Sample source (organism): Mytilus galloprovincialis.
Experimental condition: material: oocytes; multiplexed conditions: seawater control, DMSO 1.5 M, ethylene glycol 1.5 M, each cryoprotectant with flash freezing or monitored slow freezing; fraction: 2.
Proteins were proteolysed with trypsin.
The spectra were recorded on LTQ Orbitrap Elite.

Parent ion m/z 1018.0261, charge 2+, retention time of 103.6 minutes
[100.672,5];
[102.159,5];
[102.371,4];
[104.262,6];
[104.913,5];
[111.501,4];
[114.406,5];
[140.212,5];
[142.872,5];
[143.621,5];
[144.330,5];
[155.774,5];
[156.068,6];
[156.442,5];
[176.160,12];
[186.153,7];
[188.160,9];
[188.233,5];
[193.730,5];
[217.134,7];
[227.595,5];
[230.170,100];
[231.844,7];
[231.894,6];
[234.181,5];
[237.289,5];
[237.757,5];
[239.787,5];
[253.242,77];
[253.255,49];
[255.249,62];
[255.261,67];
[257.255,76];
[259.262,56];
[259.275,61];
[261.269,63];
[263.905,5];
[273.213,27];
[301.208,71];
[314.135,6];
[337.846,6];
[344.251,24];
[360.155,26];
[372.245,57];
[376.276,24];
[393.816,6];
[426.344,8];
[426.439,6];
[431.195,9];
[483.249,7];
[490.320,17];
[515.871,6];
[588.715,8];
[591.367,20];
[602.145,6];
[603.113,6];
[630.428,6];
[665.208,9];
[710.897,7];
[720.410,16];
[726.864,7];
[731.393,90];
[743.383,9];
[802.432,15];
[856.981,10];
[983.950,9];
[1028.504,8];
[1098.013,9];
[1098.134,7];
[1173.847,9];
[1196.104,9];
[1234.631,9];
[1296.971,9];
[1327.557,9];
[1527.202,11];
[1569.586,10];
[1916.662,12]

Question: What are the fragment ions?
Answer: whole tag (230.170); a(1)+ (273.213); b(1)+ (301.208); internal PTD (314.135); a(2)+ (344.251); internal PFD (360.155); b(2)+ (372.245); y(1)+ (376.276); internal APFD (431.195); y(2)+ (490.320); y(3)+ (591.367); y(4)+ (720.410); b(5)+ (731.393); b(6)+ (802.432)

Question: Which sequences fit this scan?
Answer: [TMT6plex]-AAPFDAPTDAEETNK[TMT6plex]
P(correct): 0.99

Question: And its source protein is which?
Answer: Mitochondrial import inner membrane translocase subunit TIM50 (MGAL_10B025236, A0A8B6BG61), residues 74 to 88.

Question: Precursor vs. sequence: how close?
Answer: The expected m/z is 1018.0228, making the error +3.2 ppm.